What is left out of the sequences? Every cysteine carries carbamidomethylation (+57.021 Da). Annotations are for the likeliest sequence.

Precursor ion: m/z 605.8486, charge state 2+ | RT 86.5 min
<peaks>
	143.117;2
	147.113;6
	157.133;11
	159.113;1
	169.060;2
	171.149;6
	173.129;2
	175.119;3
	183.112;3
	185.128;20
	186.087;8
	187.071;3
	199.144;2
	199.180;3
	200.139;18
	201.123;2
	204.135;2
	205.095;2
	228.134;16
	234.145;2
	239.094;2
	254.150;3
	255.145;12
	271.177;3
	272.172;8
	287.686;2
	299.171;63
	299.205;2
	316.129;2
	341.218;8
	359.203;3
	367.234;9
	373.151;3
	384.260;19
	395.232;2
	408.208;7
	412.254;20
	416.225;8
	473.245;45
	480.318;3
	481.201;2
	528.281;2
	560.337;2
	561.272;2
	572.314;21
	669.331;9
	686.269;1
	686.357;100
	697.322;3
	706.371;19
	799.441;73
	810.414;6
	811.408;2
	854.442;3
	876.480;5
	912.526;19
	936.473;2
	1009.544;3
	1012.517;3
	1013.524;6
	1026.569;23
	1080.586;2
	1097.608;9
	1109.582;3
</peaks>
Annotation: 175.119 (y1), 272.172 (y2), 359.203 (y3), 416.225 (y4), 473.245 (y5), 572.314 (y6), 686.357 (y7), 799.441 (y8), 912.526 (y9), 1026.569 (y10), 1097.608 (y11), 185.128 (b2), 299.171 (b3), 412.254 (b4), 255.145 (y2-NH3), 669.331 (y7-NH3), 1009.544 (y10-NH3), 1080.586 (y11-NH3), 395.232 (b4-NH3), 157.133 (a2), 271.177 (a3), 384.260 (a4), 186.087 (int. AN), 200.139 (int. NL-CO), 228.134 (int. NL), 341.218 (int. NLI)
Best match: IANLINVGGSPR [low] or LANLINVGGSPR [low]
Measured neutral mass: 1209.683 Da

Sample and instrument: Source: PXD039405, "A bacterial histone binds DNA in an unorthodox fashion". The proteins underwent trypsin digestion. These are HCD spectra.